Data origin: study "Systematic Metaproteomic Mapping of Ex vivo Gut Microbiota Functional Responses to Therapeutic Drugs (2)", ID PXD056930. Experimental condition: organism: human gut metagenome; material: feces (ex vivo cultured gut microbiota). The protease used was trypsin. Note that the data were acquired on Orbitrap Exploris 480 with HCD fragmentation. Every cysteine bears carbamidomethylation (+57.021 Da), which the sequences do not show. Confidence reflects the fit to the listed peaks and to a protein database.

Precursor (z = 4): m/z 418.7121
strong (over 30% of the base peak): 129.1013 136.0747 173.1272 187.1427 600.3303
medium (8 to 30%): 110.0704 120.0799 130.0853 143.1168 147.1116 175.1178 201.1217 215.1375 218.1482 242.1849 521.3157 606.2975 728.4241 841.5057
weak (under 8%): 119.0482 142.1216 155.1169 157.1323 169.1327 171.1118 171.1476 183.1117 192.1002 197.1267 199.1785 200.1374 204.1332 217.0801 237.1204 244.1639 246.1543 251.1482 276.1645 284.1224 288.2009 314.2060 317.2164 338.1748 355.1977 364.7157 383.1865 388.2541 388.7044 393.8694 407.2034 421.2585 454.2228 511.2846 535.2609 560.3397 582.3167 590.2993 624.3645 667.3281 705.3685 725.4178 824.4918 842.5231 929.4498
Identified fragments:
y1: 175.1178
y2: 276.1645
y3: 407.2034
y4: 535.2609
y5: 606.2975
y6: 705.3685
y8: 929.4498
y10²⁺: 590.2993
y10³⁺: 393.8694
a2: 237.1204
H immonium: 110.0704
Y immonium: 136.0747
Sequence: YTDLHLSHVAQMTR
Conf.: 0.99
Modifications: none; Chemical formula: C72H114N22O22S
Further peaks fit a co-eluting peptide: TLSIIKPDAVAK, charge 3, m/z 419.26; its peaks: y1 147.1116, b2 215.1375, y2 218.1482, y3 317.2164, y4 388.2541, y6 600.3303, y7 728.4241, y8 841.5057